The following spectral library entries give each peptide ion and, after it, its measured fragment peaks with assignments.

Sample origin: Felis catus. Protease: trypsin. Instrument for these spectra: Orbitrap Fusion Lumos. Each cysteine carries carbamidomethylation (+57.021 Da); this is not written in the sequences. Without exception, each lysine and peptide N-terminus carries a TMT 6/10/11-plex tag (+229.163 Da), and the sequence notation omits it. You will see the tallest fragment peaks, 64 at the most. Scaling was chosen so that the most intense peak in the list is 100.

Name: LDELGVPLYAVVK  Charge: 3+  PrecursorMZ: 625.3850
116.07	1,
119.05	1,
120.08	6,
136.08	27 immonium Y,
143.12	2 LG-CO internal,
171.11	1 LG internal,
171.15	1,
183.15	23 PL-CO internal,
207.11	4 YA-CO internal,
211.14	24 PL internal,
230.17	9 cleaved tag,
235.11	6 YA internal,
249.16	1,
282.18	1,
315.26	1 a1+,
334.18	2 YAV internal,
343.25	3 b1+,
346.21	4,
374.21	14 PLY internal,
376.28	45 y1+,
379.22	2,
417.25	3,
428.75	5,
445.24	9 PLYA internal,
458.28	10 b2+,
474.34	2,
475.34	71 y2+,
477.28	6,
509.83	2 y7++,
533.82	2,
544.31	2 PLYAV internal,
559.33	3 a3+,
568.86	1,
574.41	39 y3+,
587.32	15 b3+,
633.40	1,
645.45	37 y4+,
650.37	1,
651.37	2,
672.41	2 a4+,
700.41	11 b4+,
713.44	1,
722.41	1,
729.43	1 a5+,
739.42	2 b5-H2O+,
747.42	3,
748.42	4,
756.43	2,
757.43	87 b5+,
808.51	25 y5+,
828.50	23 a6+,
838.49	3 b6-H2O+,
850.47	1,
855.49	1,
856.50	100 b6+,
921.50	1,
921.59	4 y6+,
922.50	1,
953.55	3 b7+,
990.49	1,
1018.65	5 y7+,
1038.64	3 a8+,
1066.63	24 b8+,
1300.73	1 b10+
How sure: very high